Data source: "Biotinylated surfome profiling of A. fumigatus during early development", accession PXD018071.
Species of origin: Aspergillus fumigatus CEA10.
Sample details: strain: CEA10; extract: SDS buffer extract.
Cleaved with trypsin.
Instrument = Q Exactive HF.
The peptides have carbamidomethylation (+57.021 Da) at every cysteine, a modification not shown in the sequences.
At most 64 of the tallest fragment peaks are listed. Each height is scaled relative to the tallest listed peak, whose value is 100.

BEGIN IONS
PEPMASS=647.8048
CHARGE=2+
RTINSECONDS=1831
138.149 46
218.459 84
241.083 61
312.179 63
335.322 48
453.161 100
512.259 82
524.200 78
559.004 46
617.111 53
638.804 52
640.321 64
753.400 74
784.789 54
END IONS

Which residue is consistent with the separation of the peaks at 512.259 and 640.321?
The spacing of 128.062 matches glutamine (Q), whose residue mass is 128.059.

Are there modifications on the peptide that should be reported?
Yes, the peptide is modified: cyclisation to pyroglutamate on the N-terminus.

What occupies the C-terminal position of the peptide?
R (arginine).

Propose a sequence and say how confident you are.
- (pyro)-QEETALQAEHR - near certain, 99%

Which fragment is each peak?
241.08 b2, 312.18 y2, 453.16 b4-18, 512.26 y4, 524.20 b5-18, 638.80 precursor-18^2, 640.32 y5, 753.40 y6

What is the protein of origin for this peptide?
Uncharacterized protein (KXV57_004255, A0A8H4IEW4), residues 748 to 758.

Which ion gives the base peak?
The ion at m/z 453.161 is b4-18, corresponding to the first 4 residues (QEET), charge 1+ after loss of water.